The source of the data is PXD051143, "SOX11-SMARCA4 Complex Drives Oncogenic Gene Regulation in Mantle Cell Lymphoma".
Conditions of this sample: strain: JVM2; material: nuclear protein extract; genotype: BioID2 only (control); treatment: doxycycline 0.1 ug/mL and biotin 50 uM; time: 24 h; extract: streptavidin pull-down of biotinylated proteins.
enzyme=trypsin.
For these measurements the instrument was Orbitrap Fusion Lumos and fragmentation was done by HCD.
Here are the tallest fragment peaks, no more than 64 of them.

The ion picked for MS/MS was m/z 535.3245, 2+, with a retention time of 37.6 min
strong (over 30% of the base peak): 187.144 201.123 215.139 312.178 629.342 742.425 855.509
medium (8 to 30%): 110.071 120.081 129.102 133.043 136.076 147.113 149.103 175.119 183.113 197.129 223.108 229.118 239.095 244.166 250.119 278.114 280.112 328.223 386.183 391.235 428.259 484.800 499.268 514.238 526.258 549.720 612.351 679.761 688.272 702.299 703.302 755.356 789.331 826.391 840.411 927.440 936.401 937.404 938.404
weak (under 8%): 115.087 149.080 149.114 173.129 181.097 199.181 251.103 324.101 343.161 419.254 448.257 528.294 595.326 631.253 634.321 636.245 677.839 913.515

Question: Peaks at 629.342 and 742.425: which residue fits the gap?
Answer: The gap amounts to 113.083; the matching residue is leucine or isoleucine (L/I) at residue mass 113.084.

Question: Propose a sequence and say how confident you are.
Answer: TLILTHFPK
Est. probability: 99%

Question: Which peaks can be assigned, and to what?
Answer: 147.113 (y1), 244.166 (y2), 391.235 (y3), 528.294 (y4), 629.342 (y5), 742.425 (y6), 855.509 (y7), 428.259 (y7^2+), 484.800 (y8^2+), 215.139 (b2), 328.223 (b3), 129.102 (y1-18), 419.254 (y7-18^2+), 197.129 (b2-18), 187.144 (a2), 386.183 (internal THF), 499.268 (internal LTHF), 110.071 (imm(H)), 120.081 (imm(F))

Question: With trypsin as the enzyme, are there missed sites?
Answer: No.